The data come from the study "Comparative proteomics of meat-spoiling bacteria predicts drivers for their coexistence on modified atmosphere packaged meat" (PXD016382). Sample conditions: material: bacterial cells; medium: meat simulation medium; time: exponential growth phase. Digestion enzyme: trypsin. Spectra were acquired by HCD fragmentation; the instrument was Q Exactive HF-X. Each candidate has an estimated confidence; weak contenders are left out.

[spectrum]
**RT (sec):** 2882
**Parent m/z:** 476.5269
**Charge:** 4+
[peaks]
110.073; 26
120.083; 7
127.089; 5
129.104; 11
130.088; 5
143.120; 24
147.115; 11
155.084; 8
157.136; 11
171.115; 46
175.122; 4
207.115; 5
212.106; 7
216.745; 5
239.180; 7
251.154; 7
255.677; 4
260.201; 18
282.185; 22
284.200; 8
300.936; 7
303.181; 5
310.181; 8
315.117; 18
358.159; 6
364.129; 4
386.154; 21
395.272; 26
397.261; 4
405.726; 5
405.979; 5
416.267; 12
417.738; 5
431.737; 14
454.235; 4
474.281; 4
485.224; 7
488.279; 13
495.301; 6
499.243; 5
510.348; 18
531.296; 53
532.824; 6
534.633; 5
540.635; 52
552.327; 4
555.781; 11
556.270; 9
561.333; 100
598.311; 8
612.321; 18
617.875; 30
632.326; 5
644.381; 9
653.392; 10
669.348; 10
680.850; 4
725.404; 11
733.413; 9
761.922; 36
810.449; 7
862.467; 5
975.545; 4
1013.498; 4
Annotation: y1 at 147.115; y2 at 260.201; y3 at 397.261; y4 at 510.348; y4++ at 255.677; y9++ at 532.824; y10++ at 561.333; y11++ at 617.875; y12++ at 653.392; y14++ at 733.413; y15++ at 761.922; y16++ at 810.449; y16+++ at 540.635; y16++++ at 405.726; b2 at 171.115; b3 at 284.200; b6 at 495.301; b7 at 598.311; b8 at 669.348; y1-H2O at 129.104; y1-NH3 at 130.088; y10-H2O++ at 552.327; a2 at 143.120; int. PG-CO at 127.089; int. PG at 155.084; int. PGG at 212.106; int. LH at 251.154; int. ALP at 282.185; int. PGGC at 315.117; int. PGGCA at 386.154; int. PGGCAI at 499.243; immonium H at 110.073; y16++++ isotope at 405.979
Top candidate: VALPGGCAIGSRPVDLHLK
Posterior probability: 99%
Mods: none
Chemical formula: C84H143N25O23S
Monoisotopic mass: 1902.0509 Da
Intensity explained: 66%
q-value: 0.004
Species: Brochothrix thermosphacta
Neutral mass: 1902.078 Da
Residues the ladder does not order: V1-A2, S11-D15